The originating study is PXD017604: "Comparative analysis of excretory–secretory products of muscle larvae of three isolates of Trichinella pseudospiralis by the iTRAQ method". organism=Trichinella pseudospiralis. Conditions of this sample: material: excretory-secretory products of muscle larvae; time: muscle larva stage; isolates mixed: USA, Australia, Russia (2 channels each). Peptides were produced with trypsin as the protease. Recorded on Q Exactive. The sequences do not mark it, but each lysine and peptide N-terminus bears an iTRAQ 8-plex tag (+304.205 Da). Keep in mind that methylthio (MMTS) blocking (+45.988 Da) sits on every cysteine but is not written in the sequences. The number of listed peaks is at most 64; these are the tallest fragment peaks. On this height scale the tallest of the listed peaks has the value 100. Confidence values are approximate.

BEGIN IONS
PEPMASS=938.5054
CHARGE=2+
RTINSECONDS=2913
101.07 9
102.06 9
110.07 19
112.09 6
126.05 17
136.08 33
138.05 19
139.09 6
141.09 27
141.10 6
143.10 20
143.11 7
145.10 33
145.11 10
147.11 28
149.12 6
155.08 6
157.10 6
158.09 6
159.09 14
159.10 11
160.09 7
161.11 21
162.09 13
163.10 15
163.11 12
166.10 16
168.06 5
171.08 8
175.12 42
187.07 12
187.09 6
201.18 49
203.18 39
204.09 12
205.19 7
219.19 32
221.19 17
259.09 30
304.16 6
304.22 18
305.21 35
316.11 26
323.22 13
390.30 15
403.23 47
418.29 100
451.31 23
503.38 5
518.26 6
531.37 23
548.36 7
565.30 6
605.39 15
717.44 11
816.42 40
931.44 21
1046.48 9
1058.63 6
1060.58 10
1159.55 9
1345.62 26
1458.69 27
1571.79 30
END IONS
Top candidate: LLGEIDDAQVDVER (prob. 99%)
PTMs: only the fixed ones
Matched intensity: 36%
Backbone bonds with an ion: 10 of 13
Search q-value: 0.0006
Residues whose order the peaks leave open: G3-E4, A8-V10
Fragment matches:
418.29 → b1
403.23 → y3
175.12 → y1
816.42 → y7
1458.69 → y13
1345.62 → y12
531.37 → b2
931.44 → y8
390.30 → a1
717.44 → b4
1060.58 → b7
101.07 → imm Q
1159.55 → y10
1046.48 → y9
102.06 → imm E
112.09 → imm R-NH3
158.09 → y1-NH3
518.26 → y4
304.16 → y2
503.38 → a2